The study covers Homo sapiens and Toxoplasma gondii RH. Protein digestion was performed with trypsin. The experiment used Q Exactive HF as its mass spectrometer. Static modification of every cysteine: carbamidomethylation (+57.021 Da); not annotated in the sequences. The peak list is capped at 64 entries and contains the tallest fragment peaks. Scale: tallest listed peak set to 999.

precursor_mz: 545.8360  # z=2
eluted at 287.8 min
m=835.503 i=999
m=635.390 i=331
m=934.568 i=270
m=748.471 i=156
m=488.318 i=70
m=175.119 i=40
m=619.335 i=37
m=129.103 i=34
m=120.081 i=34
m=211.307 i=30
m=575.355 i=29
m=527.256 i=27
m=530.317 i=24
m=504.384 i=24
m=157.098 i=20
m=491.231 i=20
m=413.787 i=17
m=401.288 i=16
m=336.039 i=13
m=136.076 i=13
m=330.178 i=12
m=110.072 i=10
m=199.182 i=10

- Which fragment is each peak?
  175.12 [y1], 401.29 [y3], 488.32 [y4], 635.39 [y5], 748.47 [y6], 835.50 [y7], 934.57 [y8], 157.10 [b2], 129.10 [a2], 120.08 [immonium F]

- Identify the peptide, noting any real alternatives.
  GVVSLFSLLR
Confidence in the match: near certain

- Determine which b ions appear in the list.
  b2.

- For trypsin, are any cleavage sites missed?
  Missed sites: 0.

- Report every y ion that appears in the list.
  y1, y3, y4, y5, y6, y7 and y8.